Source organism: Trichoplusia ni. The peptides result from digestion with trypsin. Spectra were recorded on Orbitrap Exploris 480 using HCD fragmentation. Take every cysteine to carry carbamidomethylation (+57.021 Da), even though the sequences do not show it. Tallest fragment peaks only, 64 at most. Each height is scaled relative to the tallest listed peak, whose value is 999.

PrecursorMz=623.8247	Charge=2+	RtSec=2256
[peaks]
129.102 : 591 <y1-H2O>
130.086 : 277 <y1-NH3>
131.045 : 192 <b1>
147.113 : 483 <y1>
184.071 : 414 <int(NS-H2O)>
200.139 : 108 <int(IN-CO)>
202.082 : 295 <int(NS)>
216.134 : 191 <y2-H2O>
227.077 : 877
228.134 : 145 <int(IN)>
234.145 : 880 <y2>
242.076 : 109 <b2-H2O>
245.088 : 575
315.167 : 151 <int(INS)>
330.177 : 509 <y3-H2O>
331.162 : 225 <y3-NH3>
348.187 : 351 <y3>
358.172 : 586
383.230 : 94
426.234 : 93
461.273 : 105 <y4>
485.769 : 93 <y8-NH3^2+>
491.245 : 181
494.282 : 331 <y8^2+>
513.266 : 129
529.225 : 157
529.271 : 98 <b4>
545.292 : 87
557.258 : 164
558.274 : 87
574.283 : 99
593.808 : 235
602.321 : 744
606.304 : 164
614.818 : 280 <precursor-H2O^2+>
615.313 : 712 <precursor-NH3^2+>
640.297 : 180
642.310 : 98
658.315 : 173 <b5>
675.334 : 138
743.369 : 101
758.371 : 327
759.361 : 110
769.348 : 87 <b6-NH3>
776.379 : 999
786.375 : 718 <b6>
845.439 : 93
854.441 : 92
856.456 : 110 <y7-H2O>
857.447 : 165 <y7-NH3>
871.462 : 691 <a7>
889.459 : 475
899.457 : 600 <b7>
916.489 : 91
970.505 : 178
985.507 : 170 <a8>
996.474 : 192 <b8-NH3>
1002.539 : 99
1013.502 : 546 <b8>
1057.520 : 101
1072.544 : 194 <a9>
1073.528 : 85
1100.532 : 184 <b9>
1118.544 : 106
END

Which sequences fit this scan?
(+43.01)-SEIREQINSK - fairly confident

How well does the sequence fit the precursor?
Calculated m/z: 623.8229; error: +2.8 ppm.

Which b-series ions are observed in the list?
b1, b4, b5, b6, b7, b8 and b9.